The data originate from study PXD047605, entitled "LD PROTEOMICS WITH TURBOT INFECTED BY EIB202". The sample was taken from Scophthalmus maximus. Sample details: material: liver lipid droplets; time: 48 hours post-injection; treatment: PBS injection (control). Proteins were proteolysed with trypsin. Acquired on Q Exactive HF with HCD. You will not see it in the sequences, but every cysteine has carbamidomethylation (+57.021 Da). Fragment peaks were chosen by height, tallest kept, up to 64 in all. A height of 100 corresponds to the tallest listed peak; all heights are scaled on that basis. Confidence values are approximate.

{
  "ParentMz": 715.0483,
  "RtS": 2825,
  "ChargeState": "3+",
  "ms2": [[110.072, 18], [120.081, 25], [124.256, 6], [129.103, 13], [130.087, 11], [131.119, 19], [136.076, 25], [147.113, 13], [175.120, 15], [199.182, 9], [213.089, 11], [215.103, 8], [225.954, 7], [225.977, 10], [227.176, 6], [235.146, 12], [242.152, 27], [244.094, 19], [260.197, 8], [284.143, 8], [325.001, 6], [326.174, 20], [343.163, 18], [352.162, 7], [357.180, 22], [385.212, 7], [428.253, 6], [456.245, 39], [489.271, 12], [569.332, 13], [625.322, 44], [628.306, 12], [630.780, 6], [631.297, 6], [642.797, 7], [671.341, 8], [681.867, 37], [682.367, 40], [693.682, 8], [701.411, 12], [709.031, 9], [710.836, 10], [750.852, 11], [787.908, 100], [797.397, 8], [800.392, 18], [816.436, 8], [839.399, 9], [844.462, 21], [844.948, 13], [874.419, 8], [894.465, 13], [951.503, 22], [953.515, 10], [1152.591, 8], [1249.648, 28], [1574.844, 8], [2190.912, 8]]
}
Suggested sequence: IQDVLPDLPAQHDHYLLR
ID confidence: secure, 99%
Close rivals: none
Chemical formula: C97H151N27O28
Precursor mass error: +0.4 ppm
Explained intensity: 64%
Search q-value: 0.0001
Assignments: 110.072 = Imm-H | 136.076 = Imm-Y | 175.120 = y1+ | 199.182 = internal LL-CO | 213.089 = internal PD | 215.103 = internal DV | 227.176 = internal LL | 242.152 = b2+ | 244.094 = internal QD | 326.174 = internal LPD | 343.163 = internal QDV | 357.180 = b3+ | 428.253 = a4+ | 456.245 = b4+ | 569.332 = b5+ | 625.322 = y10++ | 681.867 = y11++ | 682.367 = y11++ M+1 | 701.411 = y5+ | 709.031 = p-H2O+++ | 787.908 = y13++ | 816.436 = y6+ | 844.462 = y14++ | 951.503 = y16++ | 1152.591 = y9+ | 1249.648 = y10+